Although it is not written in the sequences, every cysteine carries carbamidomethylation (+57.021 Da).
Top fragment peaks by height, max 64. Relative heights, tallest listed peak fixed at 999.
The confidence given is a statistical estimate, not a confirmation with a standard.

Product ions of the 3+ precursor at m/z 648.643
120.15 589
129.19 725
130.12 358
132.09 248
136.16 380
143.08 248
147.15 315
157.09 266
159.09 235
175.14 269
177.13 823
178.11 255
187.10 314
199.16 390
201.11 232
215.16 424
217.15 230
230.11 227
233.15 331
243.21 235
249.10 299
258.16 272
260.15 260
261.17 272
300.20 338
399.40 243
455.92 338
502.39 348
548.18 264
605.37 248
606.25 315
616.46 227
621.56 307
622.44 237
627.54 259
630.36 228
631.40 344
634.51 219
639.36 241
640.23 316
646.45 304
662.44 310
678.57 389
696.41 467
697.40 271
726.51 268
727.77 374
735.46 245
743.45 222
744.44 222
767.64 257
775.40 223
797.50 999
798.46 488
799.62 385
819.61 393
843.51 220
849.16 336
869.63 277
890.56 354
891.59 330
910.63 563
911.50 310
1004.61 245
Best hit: M(+15.99)TDEEIDALITGHVNNR
Probability: 0.99
Runners-up: n/a
Mods: oxidation on M1; Chemical formula: C79H130N24O31S; Calculated mass: 1942.9055 Da; Explained intensity: 31%; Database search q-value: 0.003; Protein: EF-hand domain-containing protein (A0A913XLK2); Protein positions: 121-137; Taxon: Exaiptasia diaphana; Precursor neutral mass: 1942.907 Da
Fragment assignments: 175.14: y1, 502.39: y4, 639.36: y5, 696.41: y6, 797.50: y7, 399.40: y7(2+), 910.63: y8, 455.92: y8(2+), 548.18: y10(2+), 605.37: y11(2+), 726.51: y13(2+), 249.10: b2, 735.46: b6, 120.15: a1, 697.40: y6 iso1, 798.46: y7 iso1, 911.50: y8 iso1

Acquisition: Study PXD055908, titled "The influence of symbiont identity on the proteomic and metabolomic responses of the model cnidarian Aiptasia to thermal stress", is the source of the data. Biological source: Exaiptasia diaphana. Sample conditions: material: host tissue fraction (symbionts removed). Digested with trypsin. Spectra from Orbitrap Fusion Lumos, fragmentation method HCD. Expect fragment mass errors of up to 0.5 m/z.